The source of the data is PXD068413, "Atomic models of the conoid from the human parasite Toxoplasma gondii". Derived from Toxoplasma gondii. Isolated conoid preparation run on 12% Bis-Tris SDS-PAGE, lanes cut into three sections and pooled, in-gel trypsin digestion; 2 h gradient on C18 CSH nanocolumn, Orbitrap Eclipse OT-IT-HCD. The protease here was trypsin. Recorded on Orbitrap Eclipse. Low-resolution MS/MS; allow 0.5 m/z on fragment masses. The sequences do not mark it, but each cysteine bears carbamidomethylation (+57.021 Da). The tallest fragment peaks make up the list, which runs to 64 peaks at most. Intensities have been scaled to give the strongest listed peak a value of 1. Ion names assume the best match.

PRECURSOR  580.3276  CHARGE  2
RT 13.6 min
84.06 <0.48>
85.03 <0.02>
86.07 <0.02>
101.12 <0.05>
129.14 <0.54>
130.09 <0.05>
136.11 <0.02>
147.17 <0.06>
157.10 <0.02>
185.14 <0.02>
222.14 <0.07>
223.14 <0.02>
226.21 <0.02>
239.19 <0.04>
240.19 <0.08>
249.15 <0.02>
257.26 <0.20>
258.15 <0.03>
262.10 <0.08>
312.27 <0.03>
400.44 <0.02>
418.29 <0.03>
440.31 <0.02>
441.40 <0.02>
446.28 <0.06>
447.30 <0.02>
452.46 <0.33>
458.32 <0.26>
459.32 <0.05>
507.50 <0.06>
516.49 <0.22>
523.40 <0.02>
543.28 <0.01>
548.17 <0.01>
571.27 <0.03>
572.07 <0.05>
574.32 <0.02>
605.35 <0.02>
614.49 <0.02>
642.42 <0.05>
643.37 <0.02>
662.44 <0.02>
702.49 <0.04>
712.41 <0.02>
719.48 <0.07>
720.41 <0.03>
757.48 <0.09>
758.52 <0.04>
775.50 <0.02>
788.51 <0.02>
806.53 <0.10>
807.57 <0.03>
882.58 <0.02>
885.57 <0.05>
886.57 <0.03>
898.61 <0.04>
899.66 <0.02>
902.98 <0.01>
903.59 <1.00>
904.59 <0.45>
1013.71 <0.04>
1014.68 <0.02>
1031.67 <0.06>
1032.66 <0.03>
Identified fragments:
ion	m/z
y1 +K	147.17
y2 +D	262.10
y4 +PV	458.32
y7 +GGF	719.48
y8 +S	806.53
y9 +P	903.59
y9^2	452.46
y10 +K	1031.67
y10^2	516.49
b2 +KK	257.26
b7	702.49
b9 +PV	898.61
y1-H2O	129.14
y4-H2O	440.31
y8-H2O	788.51
y9-H2O	885.57
b2-H2O	239.19
b2-NH3	240.19
a1	101.12
y4 13C	459.32
y7 13C	720.41
y8 13C	807.57
b9 13C	899.66
y9 13C	904.59
y10 13C	1032.66
Best candidate: KKPSGGFPVDK (near certain)
Modifications: none | Theoretical neutral mass: 1158.6397 Da | Matched intensity: 71% | Cleavages seen: 7 of 10 | From protein: Uncharacterized protein (TGME49_249970, A0A125YY72) | Residues whose order the peaks leave open: G5-F7, P8-V9